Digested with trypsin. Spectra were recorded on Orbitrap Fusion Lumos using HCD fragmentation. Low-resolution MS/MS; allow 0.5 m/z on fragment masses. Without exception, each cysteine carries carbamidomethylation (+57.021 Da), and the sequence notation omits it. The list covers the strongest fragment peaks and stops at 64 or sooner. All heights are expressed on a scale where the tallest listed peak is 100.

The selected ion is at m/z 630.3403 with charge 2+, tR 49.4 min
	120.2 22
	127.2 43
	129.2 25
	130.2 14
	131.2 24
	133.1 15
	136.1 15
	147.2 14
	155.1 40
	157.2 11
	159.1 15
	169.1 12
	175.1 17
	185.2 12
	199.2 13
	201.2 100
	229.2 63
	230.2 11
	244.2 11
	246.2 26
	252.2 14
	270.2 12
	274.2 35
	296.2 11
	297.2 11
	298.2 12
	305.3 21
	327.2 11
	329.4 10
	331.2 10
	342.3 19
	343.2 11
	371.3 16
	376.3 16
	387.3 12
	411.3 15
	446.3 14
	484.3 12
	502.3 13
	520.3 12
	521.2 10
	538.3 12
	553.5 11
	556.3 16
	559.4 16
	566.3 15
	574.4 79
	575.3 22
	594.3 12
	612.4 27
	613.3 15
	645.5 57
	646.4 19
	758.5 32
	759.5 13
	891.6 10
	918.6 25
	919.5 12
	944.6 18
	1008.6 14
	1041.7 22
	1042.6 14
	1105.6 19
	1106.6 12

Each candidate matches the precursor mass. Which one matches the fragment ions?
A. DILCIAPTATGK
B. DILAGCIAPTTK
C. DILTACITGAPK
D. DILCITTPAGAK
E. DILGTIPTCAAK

The answer is A. The number of matched b and y ions is 10 for A, 5 for B, 5 for C, 8 for D and 6 for E.

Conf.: 99%
Peak annotations: y1 147.2, y3 305.3, y4 376.3, y6 574.4, y7 645.5, y8 758.5, y9 918.6, b2 229.2, b3 342.3, b4 502.3, y1-H2O 129.2, b4-H2O 484.3, a2 201.2, y6 isotope 575.3, y7 isotope 646.4, y8 isotope 759.5, y9 isotope 919.5